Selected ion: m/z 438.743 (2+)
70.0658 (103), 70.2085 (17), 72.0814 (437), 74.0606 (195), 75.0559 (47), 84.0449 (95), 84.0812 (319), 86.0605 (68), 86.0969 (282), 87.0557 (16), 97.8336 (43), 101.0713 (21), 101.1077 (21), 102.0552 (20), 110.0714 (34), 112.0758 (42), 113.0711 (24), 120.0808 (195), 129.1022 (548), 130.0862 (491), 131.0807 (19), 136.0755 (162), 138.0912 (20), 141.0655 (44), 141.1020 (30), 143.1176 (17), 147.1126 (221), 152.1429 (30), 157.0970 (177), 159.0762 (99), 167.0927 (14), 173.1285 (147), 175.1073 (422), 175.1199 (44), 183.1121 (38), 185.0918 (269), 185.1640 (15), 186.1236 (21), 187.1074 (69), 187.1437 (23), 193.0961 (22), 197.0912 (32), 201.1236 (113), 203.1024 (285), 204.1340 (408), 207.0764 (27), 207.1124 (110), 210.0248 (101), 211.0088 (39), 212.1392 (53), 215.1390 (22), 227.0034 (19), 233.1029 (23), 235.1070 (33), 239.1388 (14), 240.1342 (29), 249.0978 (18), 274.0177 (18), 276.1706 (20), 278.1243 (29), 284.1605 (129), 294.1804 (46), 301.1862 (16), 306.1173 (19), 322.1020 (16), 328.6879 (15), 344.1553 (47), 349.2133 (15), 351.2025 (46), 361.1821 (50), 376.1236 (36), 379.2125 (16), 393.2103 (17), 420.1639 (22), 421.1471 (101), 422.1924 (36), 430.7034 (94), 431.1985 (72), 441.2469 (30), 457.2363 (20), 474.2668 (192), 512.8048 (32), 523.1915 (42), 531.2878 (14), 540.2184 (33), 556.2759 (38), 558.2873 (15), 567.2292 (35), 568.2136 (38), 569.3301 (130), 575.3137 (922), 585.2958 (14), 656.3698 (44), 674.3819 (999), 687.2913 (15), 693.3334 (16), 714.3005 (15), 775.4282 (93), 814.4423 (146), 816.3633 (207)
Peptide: TTVTLE(+57.02)R (90%)
Bonds covered: 6 of 6
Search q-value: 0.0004
Neutral mass: 875.471 Da
Stretches of unproven order: none
Fragment annotation:
m/z 674.3819: y5+
m/z 575.3137: y4+
m/z 72.0814: immonium V
m/z 175.1073: a2+
m/z 203.1024: b2+
m/z 86.0969: immonium L/I
m/z 185.0918: b2-H2O+
m/z 74.0606: a1+
m/z 474.2668: y3+
m/z 173.1285: int(TV-CO)
m/z 284.1605: b3-H2O+
m/z 201.1236: int(TV)
m/z 775.4282: y6+
m/z 361.1821: y2+
m/z 344.1553: y2-NH3+
m/z 656.3698: y5-H2O+
m/z 175.1199: y1+
m/z 183.1121: int(TV-H2O)
m/z 187.1437: int(TL-CO)
m/z 215.1390: int(TL)
m/z 457.2363: y3-NH3+
m/z 379.2125: y6-H2O++
m/z 328.6879: y5-H2O++
m/z 558.2873: y4-NH3+

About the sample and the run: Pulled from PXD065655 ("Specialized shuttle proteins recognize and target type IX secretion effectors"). The sample was sourced from Flavobacterium johnsoniae. Sample conditions: strain: CJ1827 (streptomycin-resistant derivative of ATCC 17061); material: cell lysate; medium: Casitone Yeast Extract (CYE); extract: anti-GFP co-immunoprecipitation after DSSO cross-linking. The enzyme used for digestion was trypsin. These spectra were measured on Q Exactive Plus. Fragment peaks have been charge-reduced to 1+ wherever their charge could be determined.